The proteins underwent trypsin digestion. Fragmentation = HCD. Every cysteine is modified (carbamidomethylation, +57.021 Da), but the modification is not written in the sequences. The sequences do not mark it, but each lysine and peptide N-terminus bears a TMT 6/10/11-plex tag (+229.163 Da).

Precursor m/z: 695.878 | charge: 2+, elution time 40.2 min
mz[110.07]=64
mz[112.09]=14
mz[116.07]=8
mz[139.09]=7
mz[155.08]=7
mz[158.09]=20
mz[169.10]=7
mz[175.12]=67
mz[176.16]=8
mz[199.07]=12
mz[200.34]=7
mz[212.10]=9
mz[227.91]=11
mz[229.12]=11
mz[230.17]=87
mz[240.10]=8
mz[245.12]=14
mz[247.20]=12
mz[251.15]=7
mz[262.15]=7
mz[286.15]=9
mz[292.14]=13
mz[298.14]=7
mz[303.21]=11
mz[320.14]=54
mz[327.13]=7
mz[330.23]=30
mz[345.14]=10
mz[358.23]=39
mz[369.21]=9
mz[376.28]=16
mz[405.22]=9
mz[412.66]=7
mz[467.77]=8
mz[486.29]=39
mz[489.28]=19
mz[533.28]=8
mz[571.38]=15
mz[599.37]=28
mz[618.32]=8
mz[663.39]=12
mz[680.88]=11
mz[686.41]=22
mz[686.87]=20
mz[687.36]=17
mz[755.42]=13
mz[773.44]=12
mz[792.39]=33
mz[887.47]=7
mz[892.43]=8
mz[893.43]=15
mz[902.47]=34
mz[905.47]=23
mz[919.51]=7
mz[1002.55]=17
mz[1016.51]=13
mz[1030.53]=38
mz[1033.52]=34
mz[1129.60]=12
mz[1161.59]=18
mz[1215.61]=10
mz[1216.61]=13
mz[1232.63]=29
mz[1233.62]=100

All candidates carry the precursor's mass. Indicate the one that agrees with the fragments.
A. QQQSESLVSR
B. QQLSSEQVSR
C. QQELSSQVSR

QQLSSEQVSR, labeled B. How many b and y ions does each candidate match? 8 for A, 15 for B and 10 for C.

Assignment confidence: near certain, 99%
Peaks accounted for: [(230.17, "whole tag"), (175.12, "y(1)+"), (486.29, "b(2)+"), (358.23, "b(1)+"), (1030.53, "b(7)+"), (1033.52, "y(9)+"), (902.47, "b(6)+"), (792.39, "y(7)+"), (330.23, "a(1)+"), (599.37, "b(3)+"), (905.47, "y(8)+"), (686.41, "b(4)+"), (686.87, "p-H2O++"), (158.09, "y(1)-NH3+"), (489.28, "y(4)+"), (1002.55, "a(7)+"), (687.36, "p-NH3++"), (571.38, "a(3)+"), (245.12, "y(2)-NH3+"), (112.09, "imm R-NH3"), (1016.51, "y(9)-NH3+"), (755.42, "b(5)-H2O+"), (1129.60, "b(8)+"), (773.44, "b(5)+"), (345.14, "int(SEQ)"), (618.32, "y(5)+"), (327.13, "int(SEQ-H2O)"), (262.15, "y(2)+"), (887.47, "y(8)-H2O+")]